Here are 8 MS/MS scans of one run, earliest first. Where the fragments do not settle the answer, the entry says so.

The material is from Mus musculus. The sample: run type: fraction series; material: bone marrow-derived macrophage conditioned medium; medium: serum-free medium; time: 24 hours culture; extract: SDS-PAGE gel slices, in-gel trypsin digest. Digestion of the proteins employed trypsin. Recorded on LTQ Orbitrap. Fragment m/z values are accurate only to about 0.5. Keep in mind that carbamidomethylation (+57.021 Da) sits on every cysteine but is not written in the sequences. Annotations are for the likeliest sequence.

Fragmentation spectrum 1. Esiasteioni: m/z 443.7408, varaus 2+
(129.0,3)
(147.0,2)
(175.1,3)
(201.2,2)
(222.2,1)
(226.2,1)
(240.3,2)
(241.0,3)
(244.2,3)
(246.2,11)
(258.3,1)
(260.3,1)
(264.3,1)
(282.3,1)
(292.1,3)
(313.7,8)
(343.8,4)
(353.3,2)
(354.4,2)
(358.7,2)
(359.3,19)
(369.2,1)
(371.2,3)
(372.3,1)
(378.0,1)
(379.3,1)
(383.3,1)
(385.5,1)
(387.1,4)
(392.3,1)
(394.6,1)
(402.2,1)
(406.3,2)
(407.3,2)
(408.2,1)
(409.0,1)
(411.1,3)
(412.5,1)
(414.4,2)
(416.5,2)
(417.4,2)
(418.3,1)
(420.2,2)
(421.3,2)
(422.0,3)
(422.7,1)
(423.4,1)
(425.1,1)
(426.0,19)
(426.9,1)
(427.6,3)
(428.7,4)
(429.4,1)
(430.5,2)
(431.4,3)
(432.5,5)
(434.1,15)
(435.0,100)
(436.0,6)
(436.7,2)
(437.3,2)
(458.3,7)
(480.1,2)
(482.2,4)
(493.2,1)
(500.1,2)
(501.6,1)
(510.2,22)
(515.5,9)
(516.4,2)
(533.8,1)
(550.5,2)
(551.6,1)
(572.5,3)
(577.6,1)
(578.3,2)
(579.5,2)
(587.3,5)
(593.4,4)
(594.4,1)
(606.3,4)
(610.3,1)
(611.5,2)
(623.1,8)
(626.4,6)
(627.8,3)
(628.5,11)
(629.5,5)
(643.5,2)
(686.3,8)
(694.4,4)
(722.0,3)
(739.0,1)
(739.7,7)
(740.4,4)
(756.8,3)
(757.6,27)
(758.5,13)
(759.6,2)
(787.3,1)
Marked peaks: no assignments
Peptide: no confident match

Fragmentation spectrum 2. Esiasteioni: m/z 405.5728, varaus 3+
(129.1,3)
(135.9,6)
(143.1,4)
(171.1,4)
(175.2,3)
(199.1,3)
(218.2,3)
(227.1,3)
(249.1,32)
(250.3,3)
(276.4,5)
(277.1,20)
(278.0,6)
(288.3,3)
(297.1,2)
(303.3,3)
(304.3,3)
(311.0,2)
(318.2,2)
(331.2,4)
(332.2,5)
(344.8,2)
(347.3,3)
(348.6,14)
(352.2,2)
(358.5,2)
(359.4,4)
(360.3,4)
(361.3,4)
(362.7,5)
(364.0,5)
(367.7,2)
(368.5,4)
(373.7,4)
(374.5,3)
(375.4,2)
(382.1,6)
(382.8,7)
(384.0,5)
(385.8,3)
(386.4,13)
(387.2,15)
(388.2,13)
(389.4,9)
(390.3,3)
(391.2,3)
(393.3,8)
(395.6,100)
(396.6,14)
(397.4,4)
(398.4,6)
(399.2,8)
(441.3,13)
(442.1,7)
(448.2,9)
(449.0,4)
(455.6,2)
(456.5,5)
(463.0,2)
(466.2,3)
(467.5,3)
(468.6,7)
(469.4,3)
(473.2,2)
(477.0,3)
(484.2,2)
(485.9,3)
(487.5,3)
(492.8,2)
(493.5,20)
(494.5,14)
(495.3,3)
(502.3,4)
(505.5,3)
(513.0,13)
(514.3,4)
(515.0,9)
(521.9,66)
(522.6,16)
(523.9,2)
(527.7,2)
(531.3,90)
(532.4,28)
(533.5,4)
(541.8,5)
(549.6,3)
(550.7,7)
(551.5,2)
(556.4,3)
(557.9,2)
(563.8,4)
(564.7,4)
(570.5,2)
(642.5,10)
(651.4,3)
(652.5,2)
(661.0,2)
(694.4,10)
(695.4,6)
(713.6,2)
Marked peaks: no assignments
Peptide: no confident match

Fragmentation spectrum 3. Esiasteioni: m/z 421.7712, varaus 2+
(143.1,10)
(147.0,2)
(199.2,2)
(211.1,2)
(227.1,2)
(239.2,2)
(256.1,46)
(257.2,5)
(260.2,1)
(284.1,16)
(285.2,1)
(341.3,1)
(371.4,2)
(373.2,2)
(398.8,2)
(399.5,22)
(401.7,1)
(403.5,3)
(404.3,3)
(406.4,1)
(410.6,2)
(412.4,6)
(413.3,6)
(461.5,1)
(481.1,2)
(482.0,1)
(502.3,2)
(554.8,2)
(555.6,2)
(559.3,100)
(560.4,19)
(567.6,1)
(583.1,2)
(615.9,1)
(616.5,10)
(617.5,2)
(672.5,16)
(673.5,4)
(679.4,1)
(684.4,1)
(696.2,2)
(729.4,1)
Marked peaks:
| m/z | ion |
|---|---|
| 559.3 | y(5) |
| 672.5 | y(6) +I |
| 284.1 | b(3) +LGI |
| 696.2 | b(7) |
| 143.1 | a(2) |
| 256.1 | a(3) |
| 560.4 | y(5)+i |
| 673.5 | y(6)+i |
Peptide: LGIIIGEK - 50%

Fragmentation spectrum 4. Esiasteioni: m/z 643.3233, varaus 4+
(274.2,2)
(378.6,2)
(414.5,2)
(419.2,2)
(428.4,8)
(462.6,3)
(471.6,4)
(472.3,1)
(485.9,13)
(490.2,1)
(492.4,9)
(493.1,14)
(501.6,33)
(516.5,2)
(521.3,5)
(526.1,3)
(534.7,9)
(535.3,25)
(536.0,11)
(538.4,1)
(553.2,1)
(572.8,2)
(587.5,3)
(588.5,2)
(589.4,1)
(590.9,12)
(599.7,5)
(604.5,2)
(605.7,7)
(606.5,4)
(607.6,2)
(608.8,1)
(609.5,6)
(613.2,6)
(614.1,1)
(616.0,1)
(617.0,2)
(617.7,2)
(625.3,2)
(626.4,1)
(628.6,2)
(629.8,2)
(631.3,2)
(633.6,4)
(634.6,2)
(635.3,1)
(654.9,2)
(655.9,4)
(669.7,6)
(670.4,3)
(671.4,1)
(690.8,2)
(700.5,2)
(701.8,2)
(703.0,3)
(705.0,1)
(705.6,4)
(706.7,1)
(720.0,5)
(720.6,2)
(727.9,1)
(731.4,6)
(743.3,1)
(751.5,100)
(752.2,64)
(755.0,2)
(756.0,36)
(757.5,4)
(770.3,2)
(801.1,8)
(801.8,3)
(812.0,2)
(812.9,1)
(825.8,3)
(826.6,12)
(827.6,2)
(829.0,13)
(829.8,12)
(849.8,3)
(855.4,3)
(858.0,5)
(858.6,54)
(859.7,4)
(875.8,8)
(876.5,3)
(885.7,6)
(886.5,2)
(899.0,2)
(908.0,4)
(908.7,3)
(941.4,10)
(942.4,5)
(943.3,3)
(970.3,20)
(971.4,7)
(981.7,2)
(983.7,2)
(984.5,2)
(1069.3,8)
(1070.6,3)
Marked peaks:
| m/z | ion |
|---|---|
| 613.2 | y(5) |
| 703.0 | y(12)(2+) |
| 751.5 | y(13)(2+) +P |
| 801.1 | y(14)(2+) +V |
| 858.6 | y(15)(2+) +D |
| 908.0 | y(16)(2+) +V |
| 756.0 | b(7) |
| 855.4 | b(8) +V |
| 428.4 | b(8)(2+) |
| 970.3 | b(9) +D |
| 485.9 | b(9)(2+) |
| 1069.3 | b(10) +V |
| 535.3 | b(10)(2+) |
| 501.6 | y(13)(3+) or y(8)(2+) |
| 614.1 | y(5)+i |
| 971.4 | b(9)+i |
Peptide: DHGDLAFVDVPNDSSFQIVKNPR - 99%
Backbone bonds with an ion: 6 of 22; Order not fixed by the main ion series: D1-F7, N12-I18, V19-R23

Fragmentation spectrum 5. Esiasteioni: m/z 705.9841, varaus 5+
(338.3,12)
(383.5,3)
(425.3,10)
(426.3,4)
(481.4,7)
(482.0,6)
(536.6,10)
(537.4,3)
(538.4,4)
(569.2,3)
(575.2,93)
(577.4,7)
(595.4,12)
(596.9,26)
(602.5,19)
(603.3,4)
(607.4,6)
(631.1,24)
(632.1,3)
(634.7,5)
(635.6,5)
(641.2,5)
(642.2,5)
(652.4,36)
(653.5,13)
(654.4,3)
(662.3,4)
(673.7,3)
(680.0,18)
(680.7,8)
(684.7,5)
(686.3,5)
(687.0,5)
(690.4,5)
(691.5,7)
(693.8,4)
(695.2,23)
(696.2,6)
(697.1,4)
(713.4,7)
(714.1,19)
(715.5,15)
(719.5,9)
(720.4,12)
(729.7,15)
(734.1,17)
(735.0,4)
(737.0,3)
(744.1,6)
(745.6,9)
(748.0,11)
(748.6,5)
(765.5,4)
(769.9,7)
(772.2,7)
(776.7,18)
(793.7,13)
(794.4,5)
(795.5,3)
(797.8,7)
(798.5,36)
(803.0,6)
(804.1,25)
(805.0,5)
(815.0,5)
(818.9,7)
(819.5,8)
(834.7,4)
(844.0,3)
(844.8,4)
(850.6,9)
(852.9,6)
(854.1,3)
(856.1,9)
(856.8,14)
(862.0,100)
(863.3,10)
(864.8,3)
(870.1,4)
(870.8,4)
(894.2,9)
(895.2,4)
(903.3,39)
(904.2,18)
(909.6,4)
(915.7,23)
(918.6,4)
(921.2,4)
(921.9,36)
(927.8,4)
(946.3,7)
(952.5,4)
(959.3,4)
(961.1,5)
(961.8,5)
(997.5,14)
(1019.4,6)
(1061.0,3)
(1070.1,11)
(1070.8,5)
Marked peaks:
| m/z | ion |
|---|---|
| 338.3 | y(2) +YR |
| 425.3 | y(3) +S |
| 538.4 | y(4) +L |
| 595.4 | y(5) +G |
| 652.4 | y(6) +G |
| 765.5 | y(7) +L |
| 903.3 | y(18)(2+) |
| 804.1 | b(14)(2+) |
| 680.0 | b(18)(3+) |
| 1070.1 | b(19)(2+) +T |
| 856.1 | b(24)(3+) |
| 653.5 | y(6)+i |
Peptide: KKRPIHLSFDVDGLDPAFTPATGTPVLGGLSYR - 99%
Backbone bonds with an ion: 11 of 32; Order not fixed by the main ion series: K1-L14, P16-F18, P20-T24, P25-V26, Y32-R33

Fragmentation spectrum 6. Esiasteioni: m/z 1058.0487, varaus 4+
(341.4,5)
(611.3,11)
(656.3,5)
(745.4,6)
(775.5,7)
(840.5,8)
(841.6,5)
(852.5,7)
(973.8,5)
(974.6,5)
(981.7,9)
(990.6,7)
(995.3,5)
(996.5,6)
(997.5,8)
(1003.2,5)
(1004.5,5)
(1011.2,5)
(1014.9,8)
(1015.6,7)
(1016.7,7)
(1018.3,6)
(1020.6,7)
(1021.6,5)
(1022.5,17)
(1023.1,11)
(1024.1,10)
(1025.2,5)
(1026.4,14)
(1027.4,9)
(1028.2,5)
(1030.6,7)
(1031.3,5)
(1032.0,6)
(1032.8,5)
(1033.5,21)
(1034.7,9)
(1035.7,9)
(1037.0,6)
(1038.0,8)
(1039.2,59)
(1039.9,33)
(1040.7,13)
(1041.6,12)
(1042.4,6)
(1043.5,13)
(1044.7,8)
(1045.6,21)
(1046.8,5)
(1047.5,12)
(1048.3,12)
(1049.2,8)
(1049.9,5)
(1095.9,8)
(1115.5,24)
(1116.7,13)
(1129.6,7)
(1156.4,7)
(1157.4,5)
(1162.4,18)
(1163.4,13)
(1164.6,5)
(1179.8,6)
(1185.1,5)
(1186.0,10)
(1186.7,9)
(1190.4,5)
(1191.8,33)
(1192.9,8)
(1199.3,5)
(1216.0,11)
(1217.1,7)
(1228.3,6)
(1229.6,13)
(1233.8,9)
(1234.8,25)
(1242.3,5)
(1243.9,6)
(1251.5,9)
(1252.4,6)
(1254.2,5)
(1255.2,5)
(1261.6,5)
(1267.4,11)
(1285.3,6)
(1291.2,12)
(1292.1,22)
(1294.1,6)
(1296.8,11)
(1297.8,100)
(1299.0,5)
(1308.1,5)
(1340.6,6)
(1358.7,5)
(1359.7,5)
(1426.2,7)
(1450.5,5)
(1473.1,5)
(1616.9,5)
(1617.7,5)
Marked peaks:
| m/z | ion |
|---|---|
| 341.4 | y(3) +PPK |
| 1115.5 | y(10) |
| 1243.9 | y(11) +K |
| 1216.0 | y(21)(2+) |
| 1251.5 | y(22)(2+) +A |
| 1450.5 | y(26)(2+) |
| 1267.4 | y(35)(3+) |
| 1039.2 | b(29)(3+) |
| 1162.4 | b(33)(3+) or y(32)(3+) |
| 1116.7 | y(10)+i |
Peptide: TAEEVKSTVNTAVALTLACFGTQREGNHKPGTDYLKPPK - 90%
Backbone bonds with an ion: 7 of 38; Order not fixed by the main ion series: T1-E4, V5-V13, A14-L17, C19-H28, P30-K36, P37-K39

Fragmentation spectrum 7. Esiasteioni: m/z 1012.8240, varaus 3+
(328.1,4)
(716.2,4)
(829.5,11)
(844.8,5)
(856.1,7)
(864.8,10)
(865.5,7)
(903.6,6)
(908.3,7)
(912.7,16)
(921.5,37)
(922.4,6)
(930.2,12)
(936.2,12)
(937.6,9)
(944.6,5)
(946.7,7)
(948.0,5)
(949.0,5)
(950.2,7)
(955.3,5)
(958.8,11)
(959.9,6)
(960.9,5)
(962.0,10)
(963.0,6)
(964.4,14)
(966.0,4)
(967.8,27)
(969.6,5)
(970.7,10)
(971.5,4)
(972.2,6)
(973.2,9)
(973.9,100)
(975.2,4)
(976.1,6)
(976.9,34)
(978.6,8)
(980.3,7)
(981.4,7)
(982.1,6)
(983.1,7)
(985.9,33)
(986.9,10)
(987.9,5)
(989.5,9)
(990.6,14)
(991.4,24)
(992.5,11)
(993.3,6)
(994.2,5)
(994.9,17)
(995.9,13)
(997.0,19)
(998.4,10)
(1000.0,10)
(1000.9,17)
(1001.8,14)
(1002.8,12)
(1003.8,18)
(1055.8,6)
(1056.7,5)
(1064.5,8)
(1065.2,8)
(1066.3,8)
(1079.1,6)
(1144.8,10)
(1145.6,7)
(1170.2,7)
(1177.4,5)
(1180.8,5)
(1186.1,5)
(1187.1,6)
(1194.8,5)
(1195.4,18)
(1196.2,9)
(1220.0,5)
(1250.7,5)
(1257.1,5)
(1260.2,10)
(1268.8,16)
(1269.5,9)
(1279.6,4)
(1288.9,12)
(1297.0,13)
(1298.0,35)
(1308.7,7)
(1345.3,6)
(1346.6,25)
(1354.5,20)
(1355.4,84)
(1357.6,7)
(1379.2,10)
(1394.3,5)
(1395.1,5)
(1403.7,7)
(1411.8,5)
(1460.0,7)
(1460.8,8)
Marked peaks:
| m/z | ion |
|---|---|
| 328.1 | y(3) +PIV |
| 908.3 | y(8) |
| 1195.4 | y(11) +ESA |
| 1308.7 | y(12) +I |
| 829.5 | b(16)(2+) |
| 864.8 | b(17)(2+) +A |
| 921.5 | b(18)(2+) +I |
| 985.9 | b(19)(2+) +E |
| 1065.2 | b(21)(2+) +SA |
| 1269.5 | b(24)(2+) +CTF |
| 1298.0 | b(25)(2+) +G |
| 1355.4 | b(26)(2+) +D |
| 990.6 | b(10)-18 |
| 991.4 | b(10)-17 |
| 1250.7 | b(13)-17 |
| 912.7 | b(18)-18(2+) |
| 976.9 | b(19)-18(2+) |
| 1260.2 | b(24)-18(2+) |
| 992.5 | b(10)-17+i |
| 1196.2 | y(11)+i |
Peptide: IVTSTYKGGTGDSYNLAIESACTFGDPIV - 99%
Backbone bonds with an ion: 8 of 28; Order not fixed by the main ion series: I1-L16, S20-A21, C22-F24, P27-V29

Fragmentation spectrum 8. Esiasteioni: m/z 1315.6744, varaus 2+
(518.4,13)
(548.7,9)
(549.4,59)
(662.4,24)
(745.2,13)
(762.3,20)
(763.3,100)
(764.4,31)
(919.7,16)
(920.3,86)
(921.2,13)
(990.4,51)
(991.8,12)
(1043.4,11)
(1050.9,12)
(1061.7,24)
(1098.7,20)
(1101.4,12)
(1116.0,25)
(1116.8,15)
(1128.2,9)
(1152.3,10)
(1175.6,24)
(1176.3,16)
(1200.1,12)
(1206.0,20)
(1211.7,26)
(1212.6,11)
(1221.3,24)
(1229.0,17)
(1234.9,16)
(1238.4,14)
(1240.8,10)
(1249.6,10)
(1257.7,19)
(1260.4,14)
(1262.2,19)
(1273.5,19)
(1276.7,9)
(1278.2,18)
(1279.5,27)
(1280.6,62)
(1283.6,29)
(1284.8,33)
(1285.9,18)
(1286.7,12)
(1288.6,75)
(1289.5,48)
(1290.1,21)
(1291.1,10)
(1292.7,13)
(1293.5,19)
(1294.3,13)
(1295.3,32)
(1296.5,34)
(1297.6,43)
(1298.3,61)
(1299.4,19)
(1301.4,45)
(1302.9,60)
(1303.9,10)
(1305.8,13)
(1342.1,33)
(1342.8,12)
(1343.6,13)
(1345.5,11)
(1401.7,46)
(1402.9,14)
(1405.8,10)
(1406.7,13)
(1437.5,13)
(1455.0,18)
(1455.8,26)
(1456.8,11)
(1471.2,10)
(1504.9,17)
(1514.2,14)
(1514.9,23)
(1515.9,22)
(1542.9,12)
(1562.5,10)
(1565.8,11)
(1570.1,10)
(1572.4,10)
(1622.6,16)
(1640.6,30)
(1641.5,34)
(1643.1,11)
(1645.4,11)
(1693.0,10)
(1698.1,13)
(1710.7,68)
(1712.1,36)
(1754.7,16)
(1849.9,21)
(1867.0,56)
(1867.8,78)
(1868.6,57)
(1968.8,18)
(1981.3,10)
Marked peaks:
| m/z | ion |
|---|---|
| 549.4 | y(5) |
| 662.4 | y(6) +L |
| 763.3 | y(7) +T |
| 990.4 | y(10) +GGI |
| 1175.6 | y(12) +NA |
| 1288.6 | y(13) +L |
| 1401.7 | y(14) +I |
| 1514.9 | y(15) +L |
| 1710.7 | y(17) +PV |
| 1221.3 | y(24)(2+) |
| 518.4 | b(4) |
| 762.3 | b(6) +DE |
| 920.3 | b(8) +GT |
| 1455.8 | b(13) |
| 1640.6 | b(15) +NA |
| 1754.7 | b(17) +GG |
| 1867.8 | b(18) +I |
| 1968.8 | b(19) +T |
| 1043.4 | y(11)-18 |
| 745.2 | b(6)-17 |
| 1437.5 | b(13)-18 |
| 1622.6 | b(15)-18 |
| 1849.9 | b(18)-18 |
| 764.4 | y(7)+i |
| 921.2 | b(8)+i |
| 1289.5 | y(13)+i |
| 1402.9 | y(14)+i |
| 1456.8 | b(13)+i |
| 1515.9 | y(15)+i |
| 1641.5 | b(15)+i |
| 1868.6 | b(18)+i |
Peptide: [Acetyl]-M[Oxidation]NITDEGTPVLILNAGGITLGTESR - 99%
Backbone bonds with an ion: 13 of 24; Order not fixed by the main ion series: N2-T4, D5-E6, G7-T8, P9-V10, N14-A15, G21-R25